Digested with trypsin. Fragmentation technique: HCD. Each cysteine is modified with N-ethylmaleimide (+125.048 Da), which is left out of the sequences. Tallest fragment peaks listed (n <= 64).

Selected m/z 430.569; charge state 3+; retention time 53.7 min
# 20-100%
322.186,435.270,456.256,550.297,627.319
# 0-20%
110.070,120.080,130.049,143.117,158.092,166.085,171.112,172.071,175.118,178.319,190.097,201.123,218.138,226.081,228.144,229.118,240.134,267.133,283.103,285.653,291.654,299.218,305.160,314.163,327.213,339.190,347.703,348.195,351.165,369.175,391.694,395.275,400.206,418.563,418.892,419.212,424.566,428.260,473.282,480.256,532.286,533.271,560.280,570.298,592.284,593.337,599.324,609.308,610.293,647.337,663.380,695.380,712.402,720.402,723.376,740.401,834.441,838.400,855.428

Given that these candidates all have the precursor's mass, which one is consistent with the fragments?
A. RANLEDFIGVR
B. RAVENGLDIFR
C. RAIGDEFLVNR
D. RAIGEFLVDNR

Answer: B
Matched b and y ions stand at 3 for A, 17 for B, 2 for C and 2 for D.

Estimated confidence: very strong
Annotated peaks:
120.080	imm. F
143.117	internal AV-CO
158.092	y1-NH3
171.112	internal AV
172.071	internal NG
175.118	y1
201.123	internal VE-CO
218.138	y3(2+)
228.144	b2
229.118	internal VE
285.653	b5(2+)
299.218	a3
305.160	y2-NH3
314.163	b6(2+)
322.186	y2
327.213	b3
419.212	b8-H2O(2+)
424.566	p-H2O(3+)
428.260	a4
435.270	y3
456.256	b4
532.286	y4-H2O
533.271	y4-NH3
550.297	y4
570.298	b5
599.324	a6
609.308	b6-H2O
610.293	b6-NH3
627.319	b6
663.380	y5
720.402	y6
723.376	b7-NH3
740.401	b7
834.441	y7
838.400	b8-NH3
855.428	b8